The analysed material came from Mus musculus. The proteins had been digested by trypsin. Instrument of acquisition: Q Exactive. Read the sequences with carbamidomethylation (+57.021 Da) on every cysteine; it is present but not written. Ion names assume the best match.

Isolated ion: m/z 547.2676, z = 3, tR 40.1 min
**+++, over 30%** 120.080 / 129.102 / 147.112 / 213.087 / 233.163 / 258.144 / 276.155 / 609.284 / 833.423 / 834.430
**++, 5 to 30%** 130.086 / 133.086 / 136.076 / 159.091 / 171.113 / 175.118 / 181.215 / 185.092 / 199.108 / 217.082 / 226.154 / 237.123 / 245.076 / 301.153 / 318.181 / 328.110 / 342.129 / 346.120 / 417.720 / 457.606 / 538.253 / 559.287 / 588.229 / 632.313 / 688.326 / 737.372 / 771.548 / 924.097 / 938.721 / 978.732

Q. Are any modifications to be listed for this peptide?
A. Modifications to report: none.

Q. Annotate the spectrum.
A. 147.112 y_1+ +K, 276.155 y_2+ +E, 538.253 y_4+ +FD, 609.284 y_5+ +A, 737.372 y_6+ +K, 834.430 y_7+ +P, 417.720 y_7++, 199.108 b_2+ +TP, 129.102 y_1-H2O+, 130.086 y_1-NH3+, 258.144 y_2-H2O+, 171.113 a_2+, 328.110 int DET-H2O, 342.129 int PDE, 346.120 int DET, 559.287 int PKAFD, 688.326 int PKAFDE, 120.080 imm(F), 136.076 imm(Y)

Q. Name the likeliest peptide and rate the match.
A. {"TPDETYVPKAFDEK": "99%"}